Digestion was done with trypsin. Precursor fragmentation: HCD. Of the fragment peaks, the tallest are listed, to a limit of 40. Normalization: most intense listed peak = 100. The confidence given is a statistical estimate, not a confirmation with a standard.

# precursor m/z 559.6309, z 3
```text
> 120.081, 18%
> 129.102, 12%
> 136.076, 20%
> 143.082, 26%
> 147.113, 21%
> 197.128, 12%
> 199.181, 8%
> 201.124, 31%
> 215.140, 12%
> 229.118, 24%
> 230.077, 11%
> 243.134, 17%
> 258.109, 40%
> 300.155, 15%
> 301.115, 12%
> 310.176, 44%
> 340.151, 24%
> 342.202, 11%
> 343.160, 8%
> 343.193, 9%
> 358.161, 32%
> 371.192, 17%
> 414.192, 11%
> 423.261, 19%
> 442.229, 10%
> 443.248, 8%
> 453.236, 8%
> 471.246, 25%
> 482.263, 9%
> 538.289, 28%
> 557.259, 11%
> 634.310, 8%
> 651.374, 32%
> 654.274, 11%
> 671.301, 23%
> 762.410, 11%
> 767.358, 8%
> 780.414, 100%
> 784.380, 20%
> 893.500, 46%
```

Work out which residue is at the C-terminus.
Lysine [K].

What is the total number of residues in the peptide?
Residues: 15.

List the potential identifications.
AADLADNLIEIDLYK (confidence 99%)

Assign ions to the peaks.
ion	m/z
y1	147.11
y2	310.18
y3	423.26
y4	538.29
y5	651.37
y6	780.41
y7	893.50
b2	143.08
b3	258.11
b4	371.19
b5	442.23
b6	557.26
b7	671.30
b8	784.38
y1-H2O	129.10
y6-H2O	762.41
b7-NH3	654.27
b8-NH3	767.36
internal DL-CO	201.12
internal IE-CO	215.14
internal DL	229.12
internal DN	230.08
internal IE	243.13
internal ADL	300.16
internal ADN	301.12
internal EID-H2O	340.15
internal IDL	342.20
internal DNL	343.16
internal EID	358.16
internal IEID	471.25
imm(Y)	136.08

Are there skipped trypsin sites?
The peptide contains none.

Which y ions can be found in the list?
y1, y2, y3, y4, y5, y6 and y7.

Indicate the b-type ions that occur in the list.
b2, b3, b4, b5, b6, b7 and b8.

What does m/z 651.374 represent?
At m/z 651.374: y5, corresponding to the last 5 residues (IDLYK), charge 1+.